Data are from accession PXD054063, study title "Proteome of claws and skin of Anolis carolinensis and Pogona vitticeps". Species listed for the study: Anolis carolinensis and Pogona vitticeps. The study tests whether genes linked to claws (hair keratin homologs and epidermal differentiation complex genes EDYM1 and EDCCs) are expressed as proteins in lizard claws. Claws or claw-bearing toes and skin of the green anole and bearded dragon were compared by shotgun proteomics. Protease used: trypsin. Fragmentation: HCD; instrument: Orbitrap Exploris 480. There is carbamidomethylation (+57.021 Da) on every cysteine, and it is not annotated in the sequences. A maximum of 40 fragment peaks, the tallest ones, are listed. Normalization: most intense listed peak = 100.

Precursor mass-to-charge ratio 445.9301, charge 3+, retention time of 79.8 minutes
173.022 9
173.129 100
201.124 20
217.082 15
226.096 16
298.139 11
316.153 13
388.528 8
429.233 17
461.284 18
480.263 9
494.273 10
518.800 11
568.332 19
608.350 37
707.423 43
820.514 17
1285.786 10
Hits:
  SLVSELVFSARK: 0.99
Mods: none; Molecular formula: C60H102N16O18; Cleavages seen: 6 of 11; From protein: Delta(3,5)-Delta(2,4)-dienoyl-CoA isomerase, mitochondrial isoform X1 (ECH1, A0ABM5ERF3); Protein positions: 211-222; Organism: Pogona vitticeps
Ion assignments: 461.28 -> y4, 608.35 -> y5 +F, 707.42 -> y6 +V, 820.51 -> y7 +L, 518.80 -> y9^2+ +SE, 568.33 -> y10^2+ +V, 201.12 -> b2 +SL, 173.13 -> a2, 217.08 -> int SE, 298.14 -> int VSE-18, 316.15 -> int VSE, 429.23 -> int LVSE